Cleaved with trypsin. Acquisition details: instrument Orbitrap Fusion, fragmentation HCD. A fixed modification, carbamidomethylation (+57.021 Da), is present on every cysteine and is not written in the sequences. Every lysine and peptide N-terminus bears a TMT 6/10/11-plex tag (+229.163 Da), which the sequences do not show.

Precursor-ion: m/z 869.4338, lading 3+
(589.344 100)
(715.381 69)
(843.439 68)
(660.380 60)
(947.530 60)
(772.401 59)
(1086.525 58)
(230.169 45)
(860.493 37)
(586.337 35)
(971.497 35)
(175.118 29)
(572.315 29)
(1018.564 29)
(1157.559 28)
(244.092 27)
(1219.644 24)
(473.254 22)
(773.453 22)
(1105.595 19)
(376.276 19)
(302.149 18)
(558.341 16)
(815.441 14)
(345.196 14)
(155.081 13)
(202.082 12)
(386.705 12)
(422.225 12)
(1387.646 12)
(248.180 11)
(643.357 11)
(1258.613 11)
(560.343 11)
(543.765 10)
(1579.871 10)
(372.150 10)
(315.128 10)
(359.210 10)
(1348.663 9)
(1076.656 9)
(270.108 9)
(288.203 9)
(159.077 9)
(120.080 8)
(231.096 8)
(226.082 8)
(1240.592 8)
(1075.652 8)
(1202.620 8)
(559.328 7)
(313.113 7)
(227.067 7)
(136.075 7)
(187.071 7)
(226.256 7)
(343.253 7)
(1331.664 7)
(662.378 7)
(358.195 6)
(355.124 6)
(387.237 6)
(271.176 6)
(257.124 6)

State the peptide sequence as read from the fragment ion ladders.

The precursor sits at m/z 869.4338 with charge 3+, so the neutral mass is 2605.280 Da.

y series, C-terminal end first, starting from the mass of water plus a proton (19.018):
y1 175.118: +156.100 = R
y2 288.203: +113.085 = L/I
y 589.344: +301.141 = a gap, not read here
y 660.380: +71.036 = A
y 860.493: +200.113 = perhaps L/I + S, or T + V (order unknown)
y 947.530: +87.037 = S
y 1018.564: +71.034 = A
y 1105.595: +87.031 = S
y 1219.644: +114.049 = N
From the final y ion to the full peptide (MH+): 1386.64 = a gap, not read here

With a proton (1.007) as the starting point, the b ladder from the N-terminus reads:
b1 359.210: +358.203 = E with the terminal +229.16
b2 473.254: +114.044 = N
b3 586.337: +113.083 = L/I
b4 715.381: +129.044 = E
b5 772.401: +57.020 = G
b6 843.439: +71.038 = A
b7 971.497: +128.058 = Q
b8 1086.525: +115.028 = D
b9 1157.559: +71.034 = A
b10 1258.613: +101.054 = T
b11 1387.646: +129.033 = E

That gives ENLEGAQDATENSAS[200.113]A[301.141]LR; these steps do not settle the rest. I and L are not distinguished.

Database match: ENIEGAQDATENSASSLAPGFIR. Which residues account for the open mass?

- SL: calculated 200.116, observed 200.113
- PGF: calculated 301.143, observed 301.141
The peptide's calculated mass is 2605.282 Da.

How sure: confident
Fragment assignments: {"immonium F": 120.080, "int PG": 155.081, "int SA": 159.077, "y1": 175.118, "int EG": 187.071, "int NS": 202.082, "tag ion": 230.169, "int TE": 231.096, "int QD": 244.092, "int GAQ": 257.124, "y2-NH3": 271.176, "y2": 288.203, "int PGF": 302.149, "int AQD": 315.128, "b1": 359.210, "int GAQD": 372.150, "y7++": 387.237, "b2": 473.254, "a3": 558.341, "y5-NH3": 572.315, "b3": 586.337, "y5": 589.344, "y6-NH3": 643.357, "y6": 660.380, "b4": 715.381, "b5": 772.401, "a6": 815.441, "b6": 843.439, "y8": 860.493, "y9": 947.530, "b7": 971.497, "y10": 1018.564, "b8": 1086.525, "y11": 1105.595, "b9": 1157.559, "y12-NH3": 1202.620, "y12": 1219.644, "b10-H2O": 1240.592, "b10": 1258.613, "y13-NH3": 1331.664, "b11": 1387.646}